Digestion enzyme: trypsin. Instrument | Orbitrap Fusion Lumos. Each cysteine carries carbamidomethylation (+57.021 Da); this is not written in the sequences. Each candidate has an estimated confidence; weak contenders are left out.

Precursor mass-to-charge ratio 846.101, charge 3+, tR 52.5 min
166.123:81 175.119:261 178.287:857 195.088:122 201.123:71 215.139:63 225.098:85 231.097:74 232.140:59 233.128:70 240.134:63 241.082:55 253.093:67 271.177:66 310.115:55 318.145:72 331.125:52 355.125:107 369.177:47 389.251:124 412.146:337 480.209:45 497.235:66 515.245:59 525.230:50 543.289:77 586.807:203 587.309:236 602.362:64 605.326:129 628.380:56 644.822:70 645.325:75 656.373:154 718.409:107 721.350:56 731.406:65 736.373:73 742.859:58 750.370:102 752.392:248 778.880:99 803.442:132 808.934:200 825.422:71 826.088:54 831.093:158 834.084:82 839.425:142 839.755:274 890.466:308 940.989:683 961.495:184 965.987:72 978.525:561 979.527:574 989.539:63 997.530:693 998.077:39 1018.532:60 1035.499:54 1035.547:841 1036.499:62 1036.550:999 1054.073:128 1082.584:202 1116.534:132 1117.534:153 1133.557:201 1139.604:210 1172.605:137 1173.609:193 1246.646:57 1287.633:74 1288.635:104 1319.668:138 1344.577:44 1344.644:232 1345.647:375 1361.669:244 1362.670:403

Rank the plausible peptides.
EENGLLTYIGTRLDTEESGVALR (prob. 0.99)

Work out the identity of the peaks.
[(175.119, "y1"), (602.362, "y6"), (731.406, "y7"), (961.495, "y9"), (752.392, "y14++"), (808.934, "y15++"), (890.466, "y16++"), (940.989, "y17++"), (997.530, "y18++"), (1054.073, "y19++"), (1082.584, "y20++"), (1139.604, "y21++"), (271.177, "y2-NH3"), (241.082, "b2-H2O"), (355.125, "b3-H2O"), (412.146, "b4-H2O"), (525.230, "b5-H2O"), (1116.534, "b21-NH3++"), (231.097, "a2")]

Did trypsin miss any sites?
1, namely after R12.